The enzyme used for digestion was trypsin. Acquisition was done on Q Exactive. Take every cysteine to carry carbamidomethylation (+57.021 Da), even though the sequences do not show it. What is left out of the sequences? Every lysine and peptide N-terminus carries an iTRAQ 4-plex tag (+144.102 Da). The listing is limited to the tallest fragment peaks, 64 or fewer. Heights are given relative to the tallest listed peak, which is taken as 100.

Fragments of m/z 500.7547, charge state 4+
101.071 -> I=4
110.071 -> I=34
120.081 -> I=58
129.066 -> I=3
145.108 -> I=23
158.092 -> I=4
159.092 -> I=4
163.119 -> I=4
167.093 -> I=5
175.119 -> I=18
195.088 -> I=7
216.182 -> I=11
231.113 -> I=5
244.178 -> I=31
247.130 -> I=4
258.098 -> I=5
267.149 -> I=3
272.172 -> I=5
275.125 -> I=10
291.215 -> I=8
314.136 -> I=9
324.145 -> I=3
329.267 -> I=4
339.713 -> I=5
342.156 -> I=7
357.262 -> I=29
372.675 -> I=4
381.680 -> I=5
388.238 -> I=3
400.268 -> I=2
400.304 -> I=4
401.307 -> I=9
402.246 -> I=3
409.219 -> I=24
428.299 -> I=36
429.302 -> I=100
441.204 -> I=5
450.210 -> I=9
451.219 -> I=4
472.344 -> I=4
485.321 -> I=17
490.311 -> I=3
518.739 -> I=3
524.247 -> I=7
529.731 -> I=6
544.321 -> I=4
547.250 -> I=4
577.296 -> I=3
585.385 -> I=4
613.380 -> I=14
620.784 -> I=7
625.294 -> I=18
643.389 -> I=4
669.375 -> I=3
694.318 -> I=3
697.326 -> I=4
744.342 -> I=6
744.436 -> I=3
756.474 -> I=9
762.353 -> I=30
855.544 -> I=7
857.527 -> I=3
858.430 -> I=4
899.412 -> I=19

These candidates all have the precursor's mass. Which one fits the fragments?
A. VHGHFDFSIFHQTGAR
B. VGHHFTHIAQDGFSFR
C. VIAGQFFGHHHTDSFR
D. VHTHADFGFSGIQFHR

C, sequence VIAGQFFGHHHTDSFR. Matched b and y ion counts: 2 for A, 3 for B, 17 for C and 2 for D.

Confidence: 99%
Annotated peaks:
175.119 y1
409.219 y3
524.247 y4
625.294 y5
762.353 y6
381.680 y6++
899.412 y7
450.210 y7++
518.739 y8++
547.250 y9++
620.784 y10++
694.318 y11++
244.178 b1
357.262 b2
428.299 b3
485.321 b4
613.380 b5
158.092 y1-NH3
744.342 y6-H2O
372.675 y6-H2O++
441.204 y7-H2O++
216.182 a1
329.267 a2
400.304 a3
585.385 a5
129.066 internal AG
167.093 internal GH-CO
195.088 internal GH
247.130 internal HH-CO
275.125 internal HH
342.156 internal FGH
101.071 immonium Q
110.071 immonium H
120.081 immonium F
145.108 tag ion